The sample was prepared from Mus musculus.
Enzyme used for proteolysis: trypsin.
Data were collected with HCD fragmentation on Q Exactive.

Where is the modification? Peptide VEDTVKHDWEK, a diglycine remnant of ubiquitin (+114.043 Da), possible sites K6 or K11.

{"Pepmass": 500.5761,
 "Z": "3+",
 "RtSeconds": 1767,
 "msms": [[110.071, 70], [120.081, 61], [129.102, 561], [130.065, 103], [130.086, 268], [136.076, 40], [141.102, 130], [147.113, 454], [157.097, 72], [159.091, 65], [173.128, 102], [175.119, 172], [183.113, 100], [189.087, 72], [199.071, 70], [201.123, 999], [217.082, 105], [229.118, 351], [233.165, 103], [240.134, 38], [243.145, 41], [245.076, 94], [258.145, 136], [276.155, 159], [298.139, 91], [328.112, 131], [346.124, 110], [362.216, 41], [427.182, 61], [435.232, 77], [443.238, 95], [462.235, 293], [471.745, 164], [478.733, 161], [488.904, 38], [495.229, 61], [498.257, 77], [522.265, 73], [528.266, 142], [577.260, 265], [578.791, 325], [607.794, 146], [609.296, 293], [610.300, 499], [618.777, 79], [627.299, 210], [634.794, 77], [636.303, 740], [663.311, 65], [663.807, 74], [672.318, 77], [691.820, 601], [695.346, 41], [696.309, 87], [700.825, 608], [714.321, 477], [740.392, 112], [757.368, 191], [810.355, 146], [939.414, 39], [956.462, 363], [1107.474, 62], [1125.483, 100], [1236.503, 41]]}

Judged by y1+ at 147.113, y3+ at 462.235 and y5+ at 714.321, the fit is to K6 and not to K11. The site is K6, that is, VEDTVK(gg)HDWEK.

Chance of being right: 0.99
Peaks accounted for:
201.123	a2+
636.303	y9++
700.825	y10++
691.820	y10-H2O++
129.102	y1-H2O+
714.321	y5+
147.113	y1+
956.462	y6+
229.118	b2+
578.791	y8++
462.235	y3+
130.086	y1-NH3+
577.260	y4+
627.299	y9-H2O++
478.733	y6++
276.155	y2+
528.266	y7++
258.145	y2-H2O+
328.112	int(EDT-H2O)
346.124	int(EDT)
217.082	int(DT)
245.076	int(ED)
696.309	y5-H2O+
189.087	int(DT-CO)
199.071	int(DT-H2O)
110.071	Imm-H
159.091	Imm-W
427.182	b4-H2O+
495.229	int(K(gg)HD)